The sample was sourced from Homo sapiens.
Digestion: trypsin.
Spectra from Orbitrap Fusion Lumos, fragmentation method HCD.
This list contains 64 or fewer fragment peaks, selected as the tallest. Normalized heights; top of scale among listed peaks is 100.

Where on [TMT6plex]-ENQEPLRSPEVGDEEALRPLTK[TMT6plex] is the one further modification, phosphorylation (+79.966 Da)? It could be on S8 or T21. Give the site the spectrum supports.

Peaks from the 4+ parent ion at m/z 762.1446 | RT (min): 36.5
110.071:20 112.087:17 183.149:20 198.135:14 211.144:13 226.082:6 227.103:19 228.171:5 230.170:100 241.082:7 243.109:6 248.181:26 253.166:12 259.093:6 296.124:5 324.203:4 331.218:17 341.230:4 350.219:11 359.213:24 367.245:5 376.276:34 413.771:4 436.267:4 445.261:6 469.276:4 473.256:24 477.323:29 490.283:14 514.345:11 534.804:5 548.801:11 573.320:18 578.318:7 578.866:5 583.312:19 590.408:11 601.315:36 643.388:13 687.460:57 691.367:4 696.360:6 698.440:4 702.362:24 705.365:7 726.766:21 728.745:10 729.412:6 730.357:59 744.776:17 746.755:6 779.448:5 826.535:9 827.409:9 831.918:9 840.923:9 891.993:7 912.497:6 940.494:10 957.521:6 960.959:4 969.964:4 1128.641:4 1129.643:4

Compatible with y2 at 477.323, y9++ at 643.388 and y4 at 687.460: S8. Not compatible: T21. The site of modification is S8; the peptide is [TMT6plex]-ENQEPLRS[Phospho]PEVGDEEALRPLTK[TMT6plex].

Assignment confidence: firm
Matched peaks: [(230.170, "intact tag"), (730.357, "b4"), (687.460, "y4"), (601.315, "b3"), (376.276, "y1"), (477.323, "y2"), (473.256, "b2"), (359.213, "b1"), (702.362, "a4"), (183.149, "PL-CO internal"), (227.103, "EP internal"), (573.320, "a3"), (331.218, "a1"), (112.087, "imm. R-NH3"), (211.144, "PL internal"), (643.388, "y9++"), (590.408, "y3"), (514.345, "y7++"), (548.801, "b7++"), (940.494, "b6"), (831.918, "b13-H3PO4++"), (826.535, "y5-NH3"), (827.409, "b5"), (891.993, "y14++"), (241.082, "EE-H2O internal"), (243.109, "NQ internal"), (445.261, "a2"), (729.412, "y11++"), (696.360, "b10-H3PO4++"), (259.093, "EE internal"), (912.497, "a6"), (367.245, "PLR internal"), (578.866, "y8++"), (413.771, "y5-NH3++"), (960.959, "b15-H3PO4++"), (341.230, "ALR internal")]